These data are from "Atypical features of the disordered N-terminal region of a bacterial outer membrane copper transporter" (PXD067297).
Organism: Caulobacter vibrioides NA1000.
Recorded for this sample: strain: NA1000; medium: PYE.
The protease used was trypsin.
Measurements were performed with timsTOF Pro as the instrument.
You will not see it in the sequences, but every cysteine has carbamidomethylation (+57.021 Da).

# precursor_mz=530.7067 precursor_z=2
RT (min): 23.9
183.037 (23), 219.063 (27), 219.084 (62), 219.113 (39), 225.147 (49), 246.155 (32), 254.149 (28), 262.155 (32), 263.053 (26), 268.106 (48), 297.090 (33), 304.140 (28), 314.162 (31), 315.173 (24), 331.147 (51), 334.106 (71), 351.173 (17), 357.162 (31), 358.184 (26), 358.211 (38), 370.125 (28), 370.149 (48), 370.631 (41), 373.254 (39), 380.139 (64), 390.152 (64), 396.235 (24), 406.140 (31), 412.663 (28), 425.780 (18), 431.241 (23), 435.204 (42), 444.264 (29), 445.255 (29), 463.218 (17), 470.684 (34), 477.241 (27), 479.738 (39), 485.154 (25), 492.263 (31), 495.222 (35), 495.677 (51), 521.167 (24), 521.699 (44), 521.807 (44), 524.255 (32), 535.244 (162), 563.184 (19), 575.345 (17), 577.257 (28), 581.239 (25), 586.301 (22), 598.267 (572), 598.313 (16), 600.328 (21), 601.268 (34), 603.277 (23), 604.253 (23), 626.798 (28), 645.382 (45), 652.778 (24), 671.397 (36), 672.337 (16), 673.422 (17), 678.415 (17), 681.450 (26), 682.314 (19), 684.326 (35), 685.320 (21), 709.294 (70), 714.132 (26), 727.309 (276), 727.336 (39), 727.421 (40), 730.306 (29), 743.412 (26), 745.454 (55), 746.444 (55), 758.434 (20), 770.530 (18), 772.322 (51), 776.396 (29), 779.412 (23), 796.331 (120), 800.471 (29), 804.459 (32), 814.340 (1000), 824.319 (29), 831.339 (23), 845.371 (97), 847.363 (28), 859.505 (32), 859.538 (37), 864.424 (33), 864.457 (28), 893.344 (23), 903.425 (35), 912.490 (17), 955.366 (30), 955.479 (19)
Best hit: DMSEYMER
ID confidence: 95%
Modified residues: none
Chemical formula: C42H65N11O17S2
Monoisotopic mass: 1059.4001 Da
Precursor mass error: -1.2 ppm
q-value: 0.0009
Taxon: Caulobacter vibrioides
Neutral mass: 1059.399 Da
Stretches of unproven order: D1-M2, M6-R8
Fragment matches: [(814.340, "y6"), (598.267, "y4"), (727.309, "y5"), (796.331, "y6-H2O"), (334.106, "b3"), (709.294, "y5-H2O"), (219.084, "a2"), (521.699, "precursor-H2O 2+"), (435.204, "y3"), (581.239, "y4-NH3")]